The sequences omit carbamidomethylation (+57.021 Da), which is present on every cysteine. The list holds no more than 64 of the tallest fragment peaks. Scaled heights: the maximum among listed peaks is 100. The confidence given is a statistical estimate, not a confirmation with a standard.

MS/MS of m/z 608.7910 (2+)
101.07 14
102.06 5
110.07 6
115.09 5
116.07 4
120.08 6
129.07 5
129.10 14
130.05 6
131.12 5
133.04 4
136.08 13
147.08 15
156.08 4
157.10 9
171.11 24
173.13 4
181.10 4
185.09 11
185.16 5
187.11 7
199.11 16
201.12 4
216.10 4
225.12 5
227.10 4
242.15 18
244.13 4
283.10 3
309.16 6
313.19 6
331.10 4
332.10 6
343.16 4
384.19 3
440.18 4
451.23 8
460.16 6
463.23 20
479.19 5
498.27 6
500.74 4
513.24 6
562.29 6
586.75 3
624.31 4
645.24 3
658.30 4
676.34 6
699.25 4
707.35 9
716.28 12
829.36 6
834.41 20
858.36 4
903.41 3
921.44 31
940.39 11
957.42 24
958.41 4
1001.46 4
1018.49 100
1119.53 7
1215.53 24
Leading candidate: IQAGQCGNQIGA, 50%; LQAGQCGNQIGA, 50%
Observed mass: 1215.567 Da
Fragment matches under the best match: [(101.07, "Imm-Q"), (129.07, "y(2)-H2O"), (133.04, "Imm-C(cam)"), (147.08, "y(2)"), (225.12, "b(2)-NH3"), (242.15, "b(2)"), (313.19, "b(3)"), (498.27, "b(5)"), (658.30, "b(6)"), (829.36, "b(8)"), (940.39, "b(9)-NH3"), (957.42, "b(9)"), (958.41, "y(10)-NH3")]

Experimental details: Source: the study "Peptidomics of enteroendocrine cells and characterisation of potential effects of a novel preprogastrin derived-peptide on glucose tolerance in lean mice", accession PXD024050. The sample under study is from Mus musculus. Sample preparation did not include digestion with a protease. The spectra were recorded on Q Exactive.